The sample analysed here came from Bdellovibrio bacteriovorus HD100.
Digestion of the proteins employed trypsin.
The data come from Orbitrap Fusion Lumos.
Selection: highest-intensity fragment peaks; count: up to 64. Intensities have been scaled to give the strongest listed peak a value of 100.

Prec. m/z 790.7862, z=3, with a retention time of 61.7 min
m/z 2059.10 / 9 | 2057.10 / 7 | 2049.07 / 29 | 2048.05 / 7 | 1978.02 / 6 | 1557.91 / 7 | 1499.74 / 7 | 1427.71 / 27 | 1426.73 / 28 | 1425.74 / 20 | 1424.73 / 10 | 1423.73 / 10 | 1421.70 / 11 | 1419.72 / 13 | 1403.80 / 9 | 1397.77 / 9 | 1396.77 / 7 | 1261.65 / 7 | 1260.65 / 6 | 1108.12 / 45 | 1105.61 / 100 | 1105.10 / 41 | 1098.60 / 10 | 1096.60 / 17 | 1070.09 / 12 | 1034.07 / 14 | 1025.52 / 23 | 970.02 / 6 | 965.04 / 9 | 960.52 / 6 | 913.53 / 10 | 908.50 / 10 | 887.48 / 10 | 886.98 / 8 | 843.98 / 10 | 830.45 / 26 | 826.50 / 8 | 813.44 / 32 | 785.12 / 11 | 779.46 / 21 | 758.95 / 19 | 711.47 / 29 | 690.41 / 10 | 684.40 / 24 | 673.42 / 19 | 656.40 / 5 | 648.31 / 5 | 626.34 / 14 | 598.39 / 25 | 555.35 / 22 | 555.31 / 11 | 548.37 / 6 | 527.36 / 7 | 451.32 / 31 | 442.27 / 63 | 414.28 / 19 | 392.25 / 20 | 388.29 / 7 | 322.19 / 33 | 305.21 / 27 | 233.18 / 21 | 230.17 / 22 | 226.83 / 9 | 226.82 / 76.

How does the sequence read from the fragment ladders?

The neutral mass of the precursor (m/z 790.7862, 3+) is 2369.337 Da.

y ladder from the C-terminus, baseline water + proton = 19.018:
y1 451.32: +432.30 = K(+304.21)
y2 598.39: +147.07 = F
y3 711.47: +113.08 = L/I
y4 826.50: +115.03 = D
y5 913.53: +87.03 = S
y 1557.91: +644.38 = a stretch that the mass alone does not identify
Remaining mass between the last y ion and MH+: 812.43 = a stretch that the mass alone does not identify

With a proton (1.007) as the starting point, the b ladder from the N-terminus reads:
b1 442.27: +441.26 = H with the terminal +304.21
b2 555.35: +113.08 = L/I
b3 684.40: +129.05 = E
b4 813.44: +129.04 = E
b6 1025.52: +212.08 = tentatively D + P, order unknown

From b 1025.52, y 913.53 and the neutral mass: 432.30 = K(+304.21)

So far the sequence reads [+304.2071]-HLEE{212.08}K[+304.2071]SDLFK[+304.2071], with masses in place of the unread parts. L = Leu or Ile.

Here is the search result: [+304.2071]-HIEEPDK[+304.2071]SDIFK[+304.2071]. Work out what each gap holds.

- PD: calculated 212.080, observed 212.08
Total: 2369.341 Da calculated, 2369.337 Da from the precursor.

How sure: 99%
Ions assigned:
* 451.32 = y1
* 598.39 = y2
* 711.47 = y3
* 826.50 = y4
* 913.53 = y5
* 673.42 = y6++
* 1557.91 = y8
* 779.46 = y8++
* 843.98 = y9++
* 908.50 = y10++
* 965.04 = y11++
* 442.27 = b1
* 555.35 = b2
* 684.40 = b3
* 813.44 = b4
* 1025.52 = b6
* 830.45 = b9++
* 886.98 = b10++
* 960.52 = b11++
* 414.28 = a1
* 527.36 = a2
* 656.40 = a3
* 785.12 = parent-NH3+++
* 305.21 = intact tag
* 887.48 = b10++ isotope